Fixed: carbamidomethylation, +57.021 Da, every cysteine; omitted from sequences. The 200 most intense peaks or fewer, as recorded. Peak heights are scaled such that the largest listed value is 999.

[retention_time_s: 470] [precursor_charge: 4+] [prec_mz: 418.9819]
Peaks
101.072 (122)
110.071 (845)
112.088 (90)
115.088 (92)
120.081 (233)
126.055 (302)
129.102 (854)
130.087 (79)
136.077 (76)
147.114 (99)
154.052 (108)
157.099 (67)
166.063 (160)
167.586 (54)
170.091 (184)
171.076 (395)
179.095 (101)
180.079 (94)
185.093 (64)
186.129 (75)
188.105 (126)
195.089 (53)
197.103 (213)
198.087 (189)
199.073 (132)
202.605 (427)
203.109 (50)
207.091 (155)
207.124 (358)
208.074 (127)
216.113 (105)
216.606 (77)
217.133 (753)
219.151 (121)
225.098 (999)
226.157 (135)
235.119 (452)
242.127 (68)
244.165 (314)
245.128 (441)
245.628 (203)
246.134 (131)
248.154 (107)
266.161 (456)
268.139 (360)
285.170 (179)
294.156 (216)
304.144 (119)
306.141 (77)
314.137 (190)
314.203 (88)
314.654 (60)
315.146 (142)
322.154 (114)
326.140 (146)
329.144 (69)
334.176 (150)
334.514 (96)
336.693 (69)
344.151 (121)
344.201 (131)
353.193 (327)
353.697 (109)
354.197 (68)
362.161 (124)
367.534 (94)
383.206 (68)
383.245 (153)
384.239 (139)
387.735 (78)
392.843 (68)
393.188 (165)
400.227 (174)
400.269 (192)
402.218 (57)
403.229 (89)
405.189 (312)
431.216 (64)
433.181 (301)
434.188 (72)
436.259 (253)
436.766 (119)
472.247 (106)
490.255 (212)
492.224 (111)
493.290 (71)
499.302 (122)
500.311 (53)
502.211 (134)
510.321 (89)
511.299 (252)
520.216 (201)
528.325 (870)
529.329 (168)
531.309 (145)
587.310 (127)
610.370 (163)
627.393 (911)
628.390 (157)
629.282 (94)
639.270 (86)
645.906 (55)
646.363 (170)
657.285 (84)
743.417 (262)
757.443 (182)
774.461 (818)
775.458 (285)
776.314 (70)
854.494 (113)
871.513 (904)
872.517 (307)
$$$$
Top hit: QSPHSHKPFVQRPK (firm, 99%)
Mods: none
Formula: C75H117N25O19
Calculated mass: 1671.8958 Da
Intensity explained: 47%
Bonds covered: 7 of 13
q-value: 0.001
Protein match: Cystathionine beta-synthase (CSKR_113696, A0A8T1MXP9)
Protein's organism: Clonorchis sinensis
Precursor neutral mass: 1671.898 Da
Peptide ends: one end was not made by the enzyme
Peak annotations: 101.072 a1, 110.071 H immonium, 112.088 R-NH3 immonium, 120.081 F immonium, 129.102 y1-H2O, 130.087 y1-NH3, 147.114 y1, 188.105 a2, 198.087 b2-H2O, 199.073 b2-NH3, 216.606 b4-H2O^2, 244.165 y2, 268.139 b7^3, 314.203 y5^2, 329.144 b6-NH3^2, 353.193 internal-SHK, 354.197 internal-SHK iso1, 383.245 y3-NH3, 387.735 y6^2, 393.188 b7-NH3^2, 400.269 y3, 433.181 b4-NH3, 434.188 b4-NH3 iso1, 436.259 y7^2, 490.255 internal-HSHK, 511.299 y4-NH3, 520.216 b5-NH3, 528.325 y4, 529.329 y4 iso1, 610.370 y5-NH3, 627.393 y5, 628.390 y5 iso1, 757.443 y6-NH3, 774.461 y6, 775.458 y6 iso1, 854.494 y7-NH3, 871.513 y7, 872.517 y7 iso1

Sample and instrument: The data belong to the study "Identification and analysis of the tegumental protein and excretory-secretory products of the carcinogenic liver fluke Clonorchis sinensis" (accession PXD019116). The study's record names Rattus norvegicus and Clonorchis sinensis. Sample conditions: time: adult stage. Proteolysis was carried out with trypsin. For these measurements the instrument was LTQ Orbitrap Elite.